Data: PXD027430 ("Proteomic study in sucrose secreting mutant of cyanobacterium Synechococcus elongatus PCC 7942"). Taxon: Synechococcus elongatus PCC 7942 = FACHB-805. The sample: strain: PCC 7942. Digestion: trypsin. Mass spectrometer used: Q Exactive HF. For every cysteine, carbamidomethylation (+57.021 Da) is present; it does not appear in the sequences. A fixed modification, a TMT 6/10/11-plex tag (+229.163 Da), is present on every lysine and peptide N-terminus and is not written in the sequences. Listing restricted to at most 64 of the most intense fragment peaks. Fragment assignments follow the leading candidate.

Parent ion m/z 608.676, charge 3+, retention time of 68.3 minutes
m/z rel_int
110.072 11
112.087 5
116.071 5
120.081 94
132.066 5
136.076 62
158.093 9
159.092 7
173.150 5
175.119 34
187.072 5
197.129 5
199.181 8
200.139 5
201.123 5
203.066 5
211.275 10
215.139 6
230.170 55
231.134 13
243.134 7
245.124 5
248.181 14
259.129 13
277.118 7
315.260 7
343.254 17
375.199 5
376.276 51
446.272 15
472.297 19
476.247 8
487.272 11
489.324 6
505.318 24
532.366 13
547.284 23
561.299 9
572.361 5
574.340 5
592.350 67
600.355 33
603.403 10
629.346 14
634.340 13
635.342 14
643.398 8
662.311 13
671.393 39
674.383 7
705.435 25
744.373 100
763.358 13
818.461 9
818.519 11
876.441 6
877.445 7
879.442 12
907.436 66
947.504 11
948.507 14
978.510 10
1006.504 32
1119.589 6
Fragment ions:
| m/z | ion |
|---|---|
| 376.276 | y1 |
| 505.318 | y2 |
| 592.350 | y3 |
| 705.435 | y4 |
| 818.519 | y5 |
| 343.254 | b1 |
| 629.346 | b4 |
| 744.373 | b5 |
| 907.436 | b6 |
| 1006.504 | b7 |
| 1119.589 | b8 |
| 574.340 | y3-H2O |
| 315.260 | a1 |
| 879.442 | a6 |
| 978.510 | a7 |
| 201.123 | internal LS |
| 136.076 | immonium Y |
| 230.170 | intact tag |
Proposed peptide: LGNDDYVLLSEK [very strong]
Calculated monoisotopic mass: 1823.0082 Da
Intensity explained: 49%
Backbone bonds with an ion: 9 of 11
From protein: Co-chaperonin GroES (groES, P22880)
Location: 85-96
Taxon: Synechococcus elongatus
Stretches of unproven order: G2-D4